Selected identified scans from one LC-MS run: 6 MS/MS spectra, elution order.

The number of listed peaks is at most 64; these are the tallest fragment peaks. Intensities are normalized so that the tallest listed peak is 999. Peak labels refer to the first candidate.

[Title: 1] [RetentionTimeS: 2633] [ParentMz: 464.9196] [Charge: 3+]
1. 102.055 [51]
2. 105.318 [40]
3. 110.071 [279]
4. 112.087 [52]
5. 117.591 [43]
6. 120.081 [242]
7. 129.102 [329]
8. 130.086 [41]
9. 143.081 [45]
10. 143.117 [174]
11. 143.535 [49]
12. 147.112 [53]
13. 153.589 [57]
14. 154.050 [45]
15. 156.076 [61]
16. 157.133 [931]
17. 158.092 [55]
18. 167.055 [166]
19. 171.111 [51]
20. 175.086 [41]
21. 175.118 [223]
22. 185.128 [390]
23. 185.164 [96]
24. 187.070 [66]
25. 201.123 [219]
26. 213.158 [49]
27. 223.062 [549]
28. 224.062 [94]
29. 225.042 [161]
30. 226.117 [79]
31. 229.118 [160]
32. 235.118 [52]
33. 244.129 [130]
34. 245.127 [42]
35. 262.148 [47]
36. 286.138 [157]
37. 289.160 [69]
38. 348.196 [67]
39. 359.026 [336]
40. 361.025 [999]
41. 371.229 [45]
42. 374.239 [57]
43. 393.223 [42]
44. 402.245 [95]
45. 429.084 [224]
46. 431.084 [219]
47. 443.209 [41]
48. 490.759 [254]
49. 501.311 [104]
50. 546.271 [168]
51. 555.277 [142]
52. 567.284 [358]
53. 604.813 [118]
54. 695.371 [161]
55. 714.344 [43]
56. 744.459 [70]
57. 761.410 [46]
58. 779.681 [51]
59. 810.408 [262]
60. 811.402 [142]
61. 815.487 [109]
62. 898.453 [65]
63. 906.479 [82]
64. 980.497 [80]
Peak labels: 175.118 (y1 +R) | 262.148 (y2 +S) | 567.284 (y5 +TGF) | 695.371 (y6 +K) | 348.196 (y6^2+) | 810.408 (y7 +D) | 980.497 (y9 +GI) | 490.759 (y9^2+) | 555.277 (y10^2+ +E) | 604.813 (y11^2+ +V) | 185.128 (b2 +AL) | 158.092 (y1-NH3) | 245.127 (y2-NH3) | 906.479 (y8-NH3) | 546.271 (y10-H2O^2+) | 157.133 (a2) | 286.138 (int. VEG) | 102.055 (E immonium) | 112.087 (R-NH3 immonium) | 120.081 (F immonium)
Match: ALVEGIDKTGFSR [0.99]
Formula: C61H101N17O20
Backbone bonds with an ion: 8 of 12
Order taken from the database: A1-L2, G5-I6, T9-F11

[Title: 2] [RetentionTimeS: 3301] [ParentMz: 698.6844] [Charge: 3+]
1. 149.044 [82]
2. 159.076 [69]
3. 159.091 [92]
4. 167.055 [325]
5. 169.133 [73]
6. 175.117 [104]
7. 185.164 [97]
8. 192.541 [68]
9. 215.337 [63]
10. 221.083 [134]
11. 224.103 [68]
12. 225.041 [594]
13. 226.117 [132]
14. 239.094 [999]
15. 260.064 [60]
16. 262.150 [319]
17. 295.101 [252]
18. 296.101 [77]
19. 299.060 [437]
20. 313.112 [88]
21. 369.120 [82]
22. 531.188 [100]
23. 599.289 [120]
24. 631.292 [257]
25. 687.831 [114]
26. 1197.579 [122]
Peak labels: 175.117 (y1 +R) | 262.150 (y2 +S) | 631.292 (y11^2+) | 687.831 (y12^2+ +L) | 159.076 (b2 +GT) | 1197.579 (y11-CH4SO) | 599.289 (y11-CH4SO^2+)
Match: GTTFTVLLPQSEKPM(+15.99)ADSR [0.90]
Formula: C90H148N24O31S
Backbone bonds with an ion: 5 of 18
Order taken from the database: G1-T2, T3-L7, P9-D17

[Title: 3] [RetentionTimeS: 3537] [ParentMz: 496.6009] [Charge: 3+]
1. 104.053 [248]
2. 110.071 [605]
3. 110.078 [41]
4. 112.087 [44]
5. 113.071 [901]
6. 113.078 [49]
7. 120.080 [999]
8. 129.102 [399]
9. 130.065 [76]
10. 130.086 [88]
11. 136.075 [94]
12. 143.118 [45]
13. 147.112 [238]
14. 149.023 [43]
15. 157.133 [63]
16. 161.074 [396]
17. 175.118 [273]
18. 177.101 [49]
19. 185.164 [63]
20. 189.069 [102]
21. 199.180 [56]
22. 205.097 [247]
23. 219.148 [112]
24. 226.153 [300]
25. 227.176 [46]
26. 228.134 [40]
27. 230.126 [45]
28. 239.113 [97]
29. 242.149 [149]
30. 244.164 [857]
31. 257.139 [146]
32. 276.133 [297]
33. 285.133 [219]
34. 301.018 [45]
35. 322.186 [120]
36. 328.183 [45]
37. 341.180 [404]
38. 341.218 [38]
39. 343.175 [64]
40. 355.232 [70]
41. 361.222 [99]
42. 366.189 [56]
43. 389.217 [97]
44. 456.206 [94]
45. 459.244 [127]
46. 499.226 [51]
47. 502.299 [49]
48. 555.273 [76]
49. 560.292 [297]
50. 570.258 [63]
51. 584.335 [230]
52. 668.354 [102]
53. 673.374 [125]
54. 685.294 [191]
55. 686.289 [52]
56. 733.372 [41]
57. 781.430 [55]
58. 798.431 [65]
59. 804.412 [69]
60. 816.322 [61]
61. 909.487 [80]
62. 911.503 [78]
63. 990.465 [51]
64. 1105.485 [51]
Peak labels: 147.112 (y1 +K) | 244.164 (y2 +P) | 584.335 (y5 +PKD) | 798.431 (y7 +VD) | 911.503 (y8 +I) | 189.069 (b2 +GM) | 129.102 (y1-H2O) | 130.086 (y1-NH3) | 226.153 (y2-H2O) | 341.180 (y3-H2O) | 161.074 (a2) | 242.149 (int. GAI) | 276.133 (int. FGA) | 328.183 (int. IVD) | 355.232 (int. GAII) | 389.217 (int. FGAI) | 456.206 (int. DPKD) | 104.053 (M immonium) | 120.080 (F immonium)
Match: GMFGAIIVDPKDPK [0.90]
Formula: C68H110N16O19S
Backbone bonds with an ion: 6 of 13
Order taken from the database: G1-M2, F3-I6, V8-D9, P10-D12
Probably co-isolated: HFVDADMLTHFR, charge 3, m/z 496.90; its peaks: 175.118 (y1) | 285.133 (b2) | 322.186 (y2) | 459.244 (y3) | 499.226 (b4) | 560.292 (y4) | 673.374 (y5) | 685.294 (b6) | 804.412 (y6)

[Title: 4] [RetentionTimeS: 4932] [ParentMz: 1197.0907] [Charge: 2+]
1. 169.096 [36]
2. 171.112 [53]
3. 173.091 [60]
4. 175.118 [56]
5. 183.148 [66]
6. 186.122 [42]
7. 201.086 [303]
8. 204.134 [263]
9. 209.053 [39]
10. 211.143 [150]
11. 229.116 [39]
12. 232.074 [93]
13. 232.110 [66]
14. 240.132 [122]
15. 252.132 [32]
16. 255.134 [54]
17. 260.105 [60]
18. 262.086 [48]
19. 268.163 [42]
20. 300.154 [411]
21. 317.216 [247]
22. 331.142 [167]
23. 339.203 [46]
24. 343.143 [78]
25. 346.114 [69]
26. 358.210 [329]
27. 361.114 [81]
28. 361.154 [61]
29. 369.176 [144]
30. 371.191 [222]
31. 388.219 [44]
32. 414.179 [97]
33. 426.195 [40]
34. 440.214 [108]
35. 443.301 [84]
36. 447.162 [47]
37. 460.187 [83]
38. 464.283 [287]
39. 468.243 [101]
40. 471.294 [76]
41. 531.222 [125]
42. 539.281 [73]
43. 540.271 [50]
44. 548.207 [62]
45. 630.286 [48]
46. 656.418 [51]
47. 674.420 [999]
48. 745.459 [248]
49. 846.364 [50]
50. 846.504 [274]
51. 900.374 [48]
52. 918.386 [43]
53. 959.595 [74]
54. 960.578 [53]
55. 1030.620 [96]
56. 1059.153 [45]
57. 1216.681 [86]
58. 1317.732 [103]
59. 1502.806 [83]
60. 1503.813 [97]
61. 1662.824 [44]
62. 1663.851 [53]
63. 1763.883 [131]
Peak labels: 204.134 (y2 +GK) | 317.216 (y3 +L) | 464.283 (y4 +F) | 674.420 (y6 +PL) | 745.459 (y7 +A) | 846.504 (y8 +T) | 959.595 (y9 +I) | 1030.620 (y10 +A) | 1216.681 (y12 +GE) | 1317.732 (y13 +T) | 1502.806 (y15 +GQ) | 1662.824 (y16 +C(+57.02)) | 1763.883 (y17 +T) | 201.086 (b2 +AE) | 300.154 (b3 +V) | 371.191 (b4 +A) | 531.222 (b5 +C(+57.02)) | 630.286 (b6 +V) | 186.122 (y2-H2O) | 173.091 (a2) | 169.096 (int. AP) | 171.112 (int. VA) | 183.148 (int. PL-CO) | 211.143 (int. PL) | 229.116 (int. EV) | 232.074 (int. AC(+57.02)) | 232.110 (int. C(+57.02)V-CO) | 260.105 (int. C(+57.02)V) | 262.086 (int. TC(+57.02)) | 331.142 (int. VAC(+57.02)) | 343.143 (int. C(+57.02)VT-H2O) | 346.114 (int. C(+57.02)GQ) | 358.210 (int. PLF) | 361.154 (int. C(+57.02)VT) | 447.162 (int. TC(+57.02)GQ) | 460.187 (int. EVAC(+57.02)) | 471.294 (int. PLFL) | 1503.813 (y15 isotope)
Match: AEVAC(+57.02)VTC(+57.02)GQTGEAITAPLFLGK [0.99]
Formula: C103H169N27O34S2
Backbone bonds with an ion: 17 of 22
Order taken from the database: A1-E2, G9-Q10, G12-E13, P18-L19, G22-K23

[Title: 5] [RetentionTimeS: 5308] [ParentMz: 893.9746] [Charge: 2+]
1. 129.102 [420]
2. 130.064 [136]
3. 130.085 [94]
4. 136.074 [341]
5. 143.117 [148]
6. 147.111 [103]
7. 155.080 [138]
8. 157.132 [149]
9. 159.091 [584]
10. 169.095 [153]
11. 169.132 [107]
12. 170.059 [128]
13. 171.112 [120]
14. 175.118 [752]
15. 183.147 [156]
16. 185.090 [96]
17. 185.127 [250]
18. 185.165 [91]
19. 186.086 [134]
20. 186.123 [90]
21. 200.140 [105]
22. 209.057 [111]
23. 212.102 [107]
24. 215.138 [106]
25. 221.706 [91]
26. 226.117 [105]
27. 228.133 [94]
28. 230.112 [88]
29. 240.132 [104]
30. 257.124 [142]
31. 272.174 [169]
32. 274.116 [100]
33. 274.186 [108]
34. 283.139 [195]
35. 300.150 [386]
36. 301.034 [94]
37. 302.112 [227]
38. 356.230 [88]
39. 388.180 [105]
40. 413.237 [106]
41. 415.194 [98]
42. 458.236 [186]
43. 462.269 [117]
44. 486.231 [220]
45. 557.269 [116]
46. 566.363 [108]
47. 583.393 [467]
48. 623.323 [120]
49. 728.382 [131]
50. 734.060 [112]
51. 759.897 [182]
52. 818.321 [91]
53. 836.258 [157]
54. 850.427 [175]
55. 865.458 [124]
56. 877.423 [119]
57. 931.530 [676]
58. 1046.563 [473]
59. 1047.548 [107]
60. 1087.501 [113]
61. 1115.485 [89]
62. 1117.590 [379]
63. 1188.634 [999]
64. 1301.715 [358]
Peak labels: 175.118 (y1 +R) | 274.186 (y2 +V) | 583.393 (y5 +PVL) | 931.530 (y8 +GYQ) | 1046.563 (y9 +D) | 1117.590 (y10 +A) | 1188.634 (y11 +A) | 1301.715 (y12 +L) | 185.127 (b2 +LA) | 300.150 (b3 +D) | 486.231 (b4 +W) | 566.363 (y5-NH3) | 157.132 (a2) | 458.236 (a4) | 226.117 (int. QP) | 274.116 (int. DW-CO) | 302.112 (int. DW) | 415.194 (int. DWL) | 136.074 (Y immonium) | 159.091 (W immonium)
Match: LADWLAADGYQPVLVR [0.99]
Formula: C83H127N21O23
Backbone bonds with an ion: 10 of 15
Order taken from the database: L1-A2, G9-Q11, P12-L14

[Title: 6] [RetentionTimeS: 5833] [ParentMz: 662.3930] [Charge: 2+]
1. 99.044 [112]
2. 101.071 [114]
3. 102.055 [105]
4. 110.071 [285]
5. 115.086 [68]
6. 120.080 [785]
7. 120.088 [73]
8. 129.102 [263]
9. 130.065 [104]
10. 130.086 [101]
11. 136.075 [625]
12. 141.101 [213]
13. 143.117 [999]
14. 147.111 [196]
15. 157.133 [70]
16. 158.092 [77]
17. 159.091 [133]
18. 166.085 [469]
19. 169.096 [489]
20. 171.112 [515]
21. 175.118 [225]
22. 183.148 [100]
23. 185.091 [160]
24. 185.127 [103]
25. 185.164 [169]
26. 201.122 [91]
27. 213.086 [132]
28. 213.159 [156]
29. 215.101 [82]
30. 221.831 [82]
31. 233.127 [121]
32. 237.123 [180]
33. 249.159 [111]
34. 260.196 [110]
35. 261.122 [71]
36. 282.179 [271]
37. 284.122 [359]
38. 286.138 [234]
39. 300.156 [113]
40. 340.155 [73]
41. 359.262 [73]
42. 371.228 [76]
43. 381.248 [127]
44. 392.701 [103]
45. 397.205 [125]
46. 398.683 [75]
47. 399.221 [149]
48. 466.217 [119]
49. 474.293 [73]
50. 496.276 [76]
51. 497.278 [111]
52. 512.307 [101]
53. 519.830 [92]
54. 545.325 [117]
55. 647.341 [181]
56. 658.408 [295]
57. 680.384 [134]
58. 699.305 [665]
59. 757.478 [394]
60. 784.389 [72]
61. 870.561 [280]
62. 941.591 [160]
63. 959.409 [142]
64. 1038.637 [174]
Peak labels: 147.111 (y1 +K) | 260.196 (y2 +L) | 359.262 (y3 +V) | 474.293 (y4 +D) | 545.325 (y5 +A) | 658.408 (y6 +L) | 757.478 (y7 +V) | 870.561 (y8 +L) | 941.591 (y9 +A) | 1038.637 (y10 +P) | 519.830 (y10^2+) | 171.112 (b2 +AV) | 286.138 (b3 +D) | 129.102 (y1-H2O) | 130.086 (y1-NH3) | 143.117 (a2) | 282.179 (int. PAL) | 284.122 (int. DPA) | 300.156 (int. LAD) | 381.248 (int. PALV) | 397.205 (int. DPAL) | 399.221 (int. VLAD)
Match: AVDPALVLADVLK [0.99]
Formula: C61H106N14O18
Backbone bonds with an ion: 11 of 12
Order taken from the database: A1-V2

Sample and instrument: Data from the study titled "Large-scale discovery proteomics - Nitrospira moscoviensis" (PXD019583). The sample material stems from Nitrospira moscoviensis. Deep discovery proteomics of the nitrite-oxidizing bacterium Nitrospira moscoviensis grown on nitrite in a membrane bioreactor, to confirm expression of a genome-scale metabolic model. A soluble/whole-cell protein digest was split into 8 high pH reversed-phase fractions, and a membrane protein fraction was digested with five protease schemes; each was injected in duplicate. Sample details: run type: fraction series; strain: M-1; genome: NZ_CP011801.1; material: cells; medium: NOB mineral salts medium with nitrite; setting: membrane bioreactor, steady state; extract: soluble protein fraction, high pH reversed-phase fractionated; fraction: high pH fraction 6. Proteolysis was carried out with trypsin. Measured on Q Exactive.